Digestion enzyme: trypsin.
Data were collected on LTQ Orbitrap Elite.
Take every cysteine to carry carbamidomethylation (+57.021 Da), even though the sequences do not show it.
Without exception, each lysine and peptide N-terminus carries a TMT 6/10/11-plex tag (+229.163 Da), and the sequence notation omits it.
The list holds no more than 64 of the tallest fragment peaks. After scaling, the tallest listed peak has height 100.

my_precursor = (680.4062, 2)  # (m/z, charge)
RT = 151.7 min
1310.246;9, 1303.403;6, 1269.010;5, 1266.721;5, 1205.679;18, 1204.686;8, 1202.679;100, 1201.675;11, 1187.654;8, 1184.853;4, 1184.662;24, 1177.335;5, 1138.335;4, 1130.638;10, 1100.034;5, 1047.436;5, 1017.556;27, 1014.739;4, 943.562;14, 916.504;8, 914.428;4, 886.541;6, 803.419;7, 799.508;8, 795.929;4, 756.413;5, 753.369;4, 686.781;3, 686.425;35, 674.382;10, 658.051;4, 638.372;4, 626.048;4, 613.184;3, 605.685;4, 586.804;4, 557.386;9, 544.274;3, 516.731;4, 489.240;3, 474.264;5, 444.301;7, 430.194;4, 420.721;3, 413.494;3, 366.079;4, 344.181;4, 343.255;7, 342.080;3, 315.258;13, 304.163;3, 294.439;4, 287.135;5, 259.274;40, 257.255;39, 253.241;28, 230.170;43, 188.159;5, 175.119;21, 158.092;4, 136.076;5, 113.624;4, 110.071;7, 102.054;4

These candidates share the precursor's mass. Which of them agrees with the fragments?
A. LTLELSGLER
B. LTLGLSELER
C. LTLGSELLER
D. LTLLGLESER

LTLELSGLER, choice A. Matching b and y ions: 14 for A, 9 for B, 9 for C and 8 for D.

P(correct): 99%
Labelled peaks: y1 = 175.119; y2 = 304.163; y4 = 474.264; y6 = 674.382; y7 = 803.419; y8 = 916.504; y9 = 1017.556; b1 = 343.255; b2 = 444.301; b3 = 557.386; b4 = 686.425; b5 = 799.508; b6 = 886.541; b7 = 943.562; y1-NH3 = 158.092; y2-NH3 = 287.135; y5-NH3 = 544.274; a1 = 315.258; int. TLE = 344.181; imm. E = 102.054; cleaved tag = 230.170